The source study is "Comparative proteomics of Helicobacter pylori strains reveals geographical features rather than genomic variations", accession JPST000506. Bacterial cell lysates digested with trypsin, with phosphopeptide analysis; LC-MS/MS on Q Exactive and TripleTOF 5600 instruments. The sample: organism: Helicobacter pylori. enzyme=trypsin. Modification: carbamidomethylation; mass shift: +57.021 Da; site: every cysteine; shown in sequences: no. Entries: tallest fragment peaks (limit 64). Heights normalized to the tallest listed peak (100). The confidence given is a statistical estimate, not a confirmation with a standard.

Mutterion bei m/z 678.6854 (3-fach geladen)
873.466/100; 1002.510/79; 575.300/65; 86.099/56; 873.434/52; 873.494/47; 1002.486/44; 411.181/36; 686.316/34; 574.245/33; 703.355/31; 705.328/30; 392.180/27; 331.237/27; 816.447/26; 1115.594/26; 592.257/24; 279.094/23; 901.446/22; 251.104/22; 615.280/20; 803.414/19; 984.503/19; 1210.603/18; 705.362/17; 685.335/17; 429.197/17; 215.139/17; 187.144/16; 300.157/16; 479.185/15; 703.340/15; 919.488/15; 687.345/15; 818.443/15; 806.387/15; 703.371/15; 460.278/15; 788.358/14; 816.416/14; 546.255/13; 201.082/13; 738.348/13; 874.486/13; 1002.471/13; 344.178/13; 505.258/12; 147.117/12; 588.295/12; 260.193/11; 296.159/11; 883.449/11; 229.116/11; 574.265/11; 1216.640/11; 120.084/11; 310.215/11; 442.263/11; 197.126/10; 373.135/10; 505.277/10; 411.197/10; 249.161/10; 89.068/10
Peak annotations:
| m/z | ion |
|---|---|
| 873.466 | y8 |
| 1002.510 | y9 |
| 575.300 | y5 |
| 86.099 | L/I immonium |
| 411.181 | b4-H2O |
| 574.245 | b5-H2O |
| 703.355 | y6 |
| 392.180 | IDY internal |
| 331.237 | y3 |
| 816.447 | y7 |
| 1115.594 | y10 |
| 592.257 | b5 |
| 984.503 | y9-H2O |
| 429.197 | b4 |
| 215.139 | LT internal |
| 187.144 | LT-CO internal |
| 300.157 | AID internal |
| 919.488 | b8 |
| 687.345 | b6-H2O |
| 818.443 | b7 |
| 460.278 | y4 |
| 344.178 | TLE internal |
| 260.193 | y2 |
| 296.159 | b3-H2O |
| 229.116 | ID internal |
| 1216.640 | y11 |
| 442.263 | y4-H2O |
| 373.135 | QDE internal |
Sequences that fit: {"EAIDYLLTLEGLQDEALK": "99%"}
Mods: none
Chemical formula: C91H148N20O32
Error: -11.0 ppm
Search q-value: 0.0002
Order taken from the database: E1-D4, L17-K18